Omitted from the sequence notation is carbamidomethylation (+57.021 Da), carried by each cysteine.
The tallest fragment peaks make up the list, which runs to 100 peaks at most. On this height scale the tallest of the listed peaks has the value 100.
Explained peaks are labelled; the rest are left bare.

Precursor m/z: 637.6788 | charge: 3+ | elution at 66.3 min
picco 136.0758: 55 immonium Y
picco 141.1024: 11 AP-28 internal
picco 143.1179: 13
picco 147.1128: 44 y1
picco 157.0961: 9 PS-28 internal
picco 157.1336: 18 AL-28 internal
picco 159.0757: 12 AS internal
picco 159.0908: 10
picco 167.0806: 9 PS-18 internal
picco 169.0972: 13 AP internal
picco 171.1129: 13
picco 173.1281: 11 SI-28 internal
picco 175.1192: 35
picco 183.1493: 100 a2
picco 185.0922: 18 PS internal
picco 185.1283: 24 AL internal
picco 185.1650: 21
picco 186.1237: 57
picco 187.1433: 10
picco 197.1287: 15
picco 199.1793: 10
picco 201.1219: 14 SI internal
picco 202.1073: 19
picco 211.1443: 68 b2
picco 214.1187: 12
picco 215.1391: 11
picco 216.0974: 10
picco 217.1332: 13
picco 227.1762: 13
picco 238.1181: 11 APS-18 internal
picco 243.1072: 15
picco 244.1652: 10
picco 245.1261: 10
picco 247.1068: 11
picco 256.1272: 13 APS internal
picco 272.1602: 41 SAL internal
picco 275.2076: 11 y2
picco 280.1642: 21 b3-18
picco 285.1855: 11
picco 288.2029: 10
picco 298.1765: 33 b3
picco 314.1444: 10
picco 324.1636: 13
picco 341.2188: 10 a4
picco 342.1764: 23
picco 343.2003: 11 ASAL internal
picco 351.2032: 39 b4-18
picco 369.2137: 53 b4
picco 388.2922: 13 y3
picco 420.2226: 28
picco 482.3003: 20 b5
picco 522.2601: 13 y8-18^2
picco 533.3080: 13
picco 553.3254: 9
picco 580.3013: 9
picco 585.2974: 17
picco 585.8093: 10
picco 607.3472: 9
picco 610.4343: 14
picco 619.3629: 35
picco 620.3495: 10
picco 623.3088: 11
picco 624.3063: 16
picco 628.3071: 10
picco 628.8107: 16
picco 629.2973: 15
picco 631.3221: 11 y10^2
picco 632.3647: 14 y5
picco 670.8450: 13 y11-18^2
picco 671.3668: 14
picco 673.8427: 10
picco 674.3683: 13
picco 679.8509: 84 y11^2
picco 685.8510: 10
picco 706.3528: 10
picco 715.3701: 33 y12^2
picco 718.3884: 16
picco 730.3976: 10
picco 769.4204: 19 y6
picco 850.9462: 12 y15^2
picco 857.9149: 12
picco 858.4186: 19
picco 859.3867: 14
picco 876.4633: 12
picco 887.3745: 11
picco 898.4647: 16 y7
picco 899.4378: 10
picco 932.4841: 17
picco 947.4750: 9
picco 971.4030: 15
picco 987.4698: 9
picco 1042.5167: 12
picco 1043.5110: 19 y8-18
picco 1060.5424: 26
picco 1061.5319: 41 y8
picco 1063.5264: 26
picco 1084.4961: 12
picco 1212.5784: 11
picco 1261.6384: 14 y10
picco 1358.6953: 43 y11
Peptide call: [Delta:H(2)C(2)]-LASALAPSIYEHEDIKK
Reliability: 90%
Error: -0.2 ppm; Organism: Mus musculus; Order not fixed by the main ion series: L1-A2, S8-I9, E13-D14

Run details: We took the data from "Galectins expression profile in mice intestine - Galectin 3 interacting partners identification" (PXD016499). The origin of the sample is Mus musculus. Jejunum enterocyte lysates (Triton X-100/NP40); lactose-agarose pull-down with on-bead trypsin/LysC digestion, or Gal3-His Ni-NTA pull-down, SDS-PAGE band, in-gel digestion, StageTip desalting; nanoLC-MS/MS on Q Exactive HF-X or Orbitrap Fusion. Recorded for this sample: strain: C57BL/6; material: jejunum enterocytes. Enzyme used for proteolysis: trypsin. Fragmented using HCD.